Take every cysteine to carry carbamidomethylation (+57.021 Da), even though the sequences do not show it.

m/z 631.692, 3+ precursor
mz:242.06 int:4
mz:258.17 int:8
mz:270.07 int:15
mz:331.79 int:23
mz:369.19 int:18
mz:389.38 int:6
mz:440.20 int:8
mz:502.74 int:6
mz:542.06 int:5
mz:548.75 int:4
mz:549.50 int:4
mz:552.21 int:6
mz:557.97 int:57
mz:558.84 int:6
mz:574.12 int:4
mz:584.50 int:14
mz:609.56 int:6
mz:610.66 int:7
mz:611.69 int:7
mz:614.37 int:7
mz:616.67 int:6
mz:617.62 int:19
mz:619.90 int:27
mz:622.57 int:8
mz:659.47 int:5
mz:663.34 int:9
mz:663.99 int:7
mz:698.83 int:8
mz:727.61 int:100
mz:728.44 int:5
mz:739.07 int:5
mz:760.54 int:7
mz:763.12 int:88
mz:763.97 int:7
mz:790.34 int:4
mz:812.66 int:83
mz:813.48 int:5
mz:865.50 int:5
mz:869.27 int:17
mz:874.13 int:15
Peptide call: (+43.01)-LIVAGASAYPRTIDFKK 80%
Peak annotations:
- 242.06: a2
- 258.17: y2-17
- 270.07: b2
- 369.19: b3
- 440.20: b4
- 502.74: y8^2
- 584.50: y9^2
- 619.90: y10^2
- 622.57: b12^2
- 663.34: y11^2
- 698.83: y12^2
- 727.61: y13^2
- 763.12: y14^2
- 812.66: y15^2
- 869.27: y16^2
- 874.13: b16^2

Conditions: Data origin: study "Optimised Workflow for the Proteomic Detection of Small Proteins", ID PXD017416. The biological material was derived from Bacillus subtilis subsp. subtilis str. 168. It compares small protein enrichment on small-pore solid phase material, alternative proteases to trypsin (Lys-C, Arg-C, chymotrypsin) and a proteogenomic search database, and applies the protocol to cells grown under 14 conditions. Protein cleavage by trypsin. Fragmentation: CID. Fragment masses are of low resolution, good to about 0.5 m/z.